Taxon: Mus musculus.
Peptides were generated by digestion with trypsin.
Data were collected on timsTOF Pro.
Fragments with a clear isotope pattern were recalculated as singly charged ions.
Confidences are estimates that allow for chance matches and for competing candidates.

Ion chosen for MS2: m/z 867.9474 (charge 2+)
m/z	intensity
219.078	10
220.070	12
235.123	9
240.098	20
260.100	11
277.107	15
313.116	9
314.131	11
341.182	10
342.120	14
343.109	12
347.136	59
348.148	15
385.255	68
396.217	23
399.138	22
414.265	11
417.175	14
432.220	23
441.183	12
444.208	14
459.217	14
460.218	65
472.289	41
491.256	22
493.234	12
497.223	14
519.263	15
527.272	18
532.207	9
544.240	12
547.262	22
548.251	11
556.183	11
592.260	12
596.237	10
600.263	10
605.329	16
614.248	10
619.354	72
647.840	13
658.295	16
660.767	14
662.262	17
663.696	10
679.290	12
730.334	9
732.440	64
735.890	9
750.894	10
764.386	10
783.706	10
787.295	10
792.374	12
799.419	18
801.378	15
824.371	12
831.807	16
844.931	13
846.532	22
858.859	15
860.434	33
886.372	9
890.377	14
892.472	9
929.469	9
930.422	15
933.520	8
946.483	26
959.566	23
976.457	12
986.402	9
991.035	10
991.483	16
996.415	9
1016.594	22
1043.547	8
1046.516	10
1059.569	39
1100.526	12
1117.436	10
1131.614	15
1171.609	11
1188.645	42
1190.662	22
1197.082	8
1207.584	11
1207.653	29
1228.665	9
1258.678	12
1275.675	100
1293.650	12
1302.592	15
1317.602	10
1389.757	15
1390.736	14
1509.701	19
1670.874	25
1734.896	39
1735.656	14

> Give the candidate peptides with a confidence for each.
M[Oxidation]AQLSGN[Deamidated]GNILFSPIR
Probability: 99%

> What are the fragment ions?
| m/z | ion |
|---|---|
| 385.255 | y3+ |
| 472.289 | y4+ |
| 619.354 | y5+ |
| 732.440 | y6+ |
| 959.566 | y8+ |
| 1016.594 | y9+ |
| 1131.614 | y10+ |
| 1188.645 | y11+ |
| 1275.675 | y12+ |
| 219.078 | b2+ |
| 347.136 | b3+ |
| 460.218 | b4+ |
| 547.262 | b5+ |
| 890.377 | b9+ |
| 1171.609 | y11-NH3+ |
| 519.263 | a5+ |

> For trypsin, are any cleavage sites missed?
It has none.

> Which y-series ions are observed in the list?
y3, y4, y5, y6, y8, y9, y10, y11 and y12.

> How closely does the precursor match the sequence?
The computed m/z is 867.9458; the error is therefore +1.8 ppm.

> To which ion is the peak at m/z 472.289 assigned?
The signal at m/z 472.289 is annotated y4+: the last 4 residues (SPIR), charge 1+.